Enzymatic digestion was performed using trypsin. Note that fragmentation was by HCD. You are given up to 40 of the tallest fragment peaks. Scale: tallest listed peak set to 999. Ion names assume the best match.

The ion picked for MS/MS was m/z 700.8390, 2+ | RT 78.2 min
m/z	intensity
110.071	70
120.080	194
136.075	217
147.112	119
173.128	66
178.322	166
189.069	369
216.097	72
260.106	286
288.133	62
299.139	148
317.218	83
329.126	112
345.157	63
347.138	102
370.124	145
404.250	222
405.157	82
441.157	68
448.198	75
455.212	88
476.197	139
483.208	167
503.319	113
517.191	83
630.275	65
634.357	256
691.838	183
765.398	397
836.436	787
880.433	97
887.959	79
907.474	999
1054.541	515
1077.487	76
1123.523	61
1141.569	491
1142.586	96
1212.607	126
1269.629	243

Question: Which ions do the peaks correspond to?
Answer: {"Imm-F": 120.08, "y(1)": 147.11, "b(2)": 189.07, "internal GAS": 216.10, "b(3)": 260.11, "y(3)": 317.22, "b(4)-H2O": 329.13, "b(4)": 347.14, "y(4)": 404.25, "b(5)-H2O": 476.20, "y(5)": 503.32, "y(6)": 634.36, "precursor-H2O^2+": 691.84, "y(7)": 765.40, "y(8)": 836.44, "y(9)": 907.47, "y(10)": 1054.54, "y(11)": 1141.57, "y(12)": 1212.61, "y(13)": 1269.63}

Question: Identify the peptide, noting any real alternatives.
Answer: MGASFAAMMVSGIK (very strong)

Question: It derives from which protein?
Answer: Thiazole biosynthetic enzyme (FGENESH: predicted gene_9.38, A0A0K3CNT2, Rhodotorula toruloides), residues 334 to 347.

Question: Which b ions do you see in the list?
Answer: b2, b3 and b4.